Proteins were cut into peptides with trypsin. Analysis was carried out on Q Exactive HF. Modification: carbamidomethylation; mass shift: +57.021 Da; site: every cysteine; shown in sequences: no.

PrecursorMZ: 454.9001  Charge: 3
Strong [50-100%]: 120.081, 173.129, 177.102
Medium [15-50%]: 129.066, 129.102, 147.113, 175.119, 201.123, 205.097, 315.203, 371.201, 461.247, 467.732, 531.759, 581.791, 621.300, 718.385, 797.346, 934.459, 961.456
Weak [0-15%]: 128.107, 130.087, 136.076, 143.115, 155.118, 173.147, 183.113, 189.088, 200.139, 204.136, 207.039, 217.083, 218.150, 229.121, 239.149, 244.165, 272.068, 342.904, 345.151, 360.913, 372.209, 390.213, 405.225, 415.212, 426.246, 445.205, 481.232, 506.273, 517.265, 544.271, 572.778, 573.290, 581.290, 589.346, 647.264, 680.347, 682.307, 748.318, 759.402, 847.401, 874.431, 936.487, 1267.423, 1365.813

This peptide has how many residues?
The peptide is 12 residues long.

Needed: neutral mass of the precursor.
(m/z − 1.00728) × 3 = 1361.678 Da.

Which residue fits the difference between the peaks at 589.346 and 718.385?
The two peaks differ by 129.039; this matches glutamate (E), residue mass 129.043.

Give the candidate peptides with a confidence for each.
SLEVSEEKASQR (prob. 99%)

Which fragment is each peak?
{"173.129": "a2", "175.119": "y1", "183.113": "b2-H2O", "201.123": "b2", "390.213": "y3", "415.212": "y7-H2O++", "461.247": "y4", "467.732": "y8++", "517.265": "y9++", "572.778": "y10-H2O++", "581.791": "y10++", "589.346": "y5", "718.385": "y6", "934.459": "y8"}
Likely also present: GFVTSDSKNDPAK, 3+, precursor 455.89. Ions: y1 147.113, b2 205.097, y2 218.150, y3 315.203, y5 544.271, y7 759.402, y8 874.431, y9 961.456